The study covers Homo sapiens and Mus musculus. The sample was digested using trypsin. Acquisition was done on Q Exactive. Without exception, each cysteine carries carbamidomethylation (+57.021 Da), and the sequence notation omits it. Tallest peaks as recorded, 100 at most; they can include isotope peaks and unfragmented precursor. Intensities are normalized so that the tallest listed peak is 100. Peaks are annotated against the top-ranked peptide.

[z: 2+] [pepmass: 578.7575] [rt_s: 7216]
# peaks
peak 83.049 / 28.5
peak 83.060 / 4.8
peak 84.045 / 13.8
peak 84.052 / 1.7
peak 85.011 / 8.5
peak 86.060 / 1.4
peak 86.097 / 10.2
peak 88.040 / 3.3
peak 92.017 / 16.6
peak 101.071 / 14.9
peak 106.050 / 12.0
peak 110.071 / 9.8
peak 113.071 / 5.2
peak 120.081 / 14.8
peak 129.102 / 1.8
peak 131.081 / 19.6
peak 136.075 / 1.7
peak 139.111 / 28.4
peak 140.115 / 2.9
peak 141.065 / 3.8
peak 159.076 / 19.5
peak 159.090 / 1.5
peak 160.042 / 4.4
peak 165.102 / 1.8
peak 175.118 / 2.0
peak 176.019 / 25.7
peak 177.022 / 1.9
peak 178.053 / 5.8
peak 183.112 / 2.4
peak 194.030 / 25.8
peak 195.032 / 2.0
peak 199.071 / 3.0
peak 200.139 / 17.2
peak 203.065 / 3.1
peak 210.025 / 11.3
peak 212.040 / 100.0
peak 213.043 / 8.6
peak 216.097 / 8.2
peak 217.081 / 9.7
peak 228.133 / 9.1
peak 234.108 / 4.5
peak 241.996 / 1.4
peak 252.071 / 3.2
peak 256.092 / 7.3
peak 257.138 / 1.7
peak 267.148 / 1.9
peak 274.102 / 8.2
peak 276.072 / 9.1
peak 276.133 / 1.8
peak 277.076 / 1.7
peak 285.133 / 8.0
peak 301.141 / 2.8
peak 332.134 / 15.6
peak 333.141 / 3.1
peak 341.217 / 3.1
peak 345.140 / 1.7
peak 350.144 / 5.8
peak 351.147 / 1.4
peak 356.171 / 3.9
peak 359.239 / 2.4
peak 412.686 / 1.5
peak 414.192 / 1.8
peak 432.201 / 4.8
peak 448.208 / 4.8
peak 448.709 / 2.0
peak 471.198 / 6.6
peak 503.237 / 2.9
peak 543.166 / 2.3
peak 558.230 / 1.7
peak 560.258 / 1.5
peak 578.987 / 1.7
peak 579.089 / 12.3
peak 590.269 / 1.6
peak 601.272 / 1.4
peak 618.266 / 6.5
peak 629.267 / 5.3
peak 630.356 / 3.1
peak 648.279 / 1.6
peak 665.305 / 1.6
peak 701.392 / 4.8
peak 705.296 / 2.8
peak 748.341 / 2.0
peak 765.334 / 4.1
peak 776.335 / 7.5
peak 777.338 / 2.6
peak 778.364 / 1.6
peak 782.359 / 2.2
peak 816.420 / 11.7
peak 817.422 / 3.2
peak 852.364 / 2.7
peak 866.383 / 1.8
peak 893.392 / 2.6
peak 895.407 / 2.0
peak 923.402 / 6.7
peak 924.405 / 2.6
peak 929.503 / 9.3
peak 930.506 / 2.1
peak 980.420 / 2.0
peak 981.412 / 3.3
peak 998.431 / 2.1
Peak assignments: a2 at 131.08; b2 at 159.08; immonium Q at 101.07; immonium F at 120.08; immonium Q-NH3 at 84.05; y1 at 106.05; immonium H at 110.07; y2-NH3 at 217.08; b3 at 274.10; y2-H2O at 216.10; b7 at 776.34; b3-H2O at 256.09; b8 at 923.40; internal DAFH at 471.20; b6 at 629.27; internal FHF at 432.20; y2 at 234.11; internal AFH at 356.17; b2-H2O at 141.07; y8-NH3 at 981.41; y1-H2O at 88.04; internal AFHF at 503.24; b8 M+1 at 924.41; b7 M+1 at 777.34; y8 at 998.43; a8 at 895.41; a7 at 748.34; y8-H2O at 980.42; y7-NH3 at 866.38; b4 at 345.14; y5 at 665.31; y5-NH3 at 648.28; internal HFFQ at 560.26; a6 at 601.27
Match: ASDAFHFFQS (confident, 99%)
Modified residues: none
Molecular formula: C54H69N13O16
Calculated mass: 1155.4985 Da
Intensity explained: 30%
Bond coverage: 8 of 9
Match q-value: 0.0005
Neutral mass: 1155.500 Da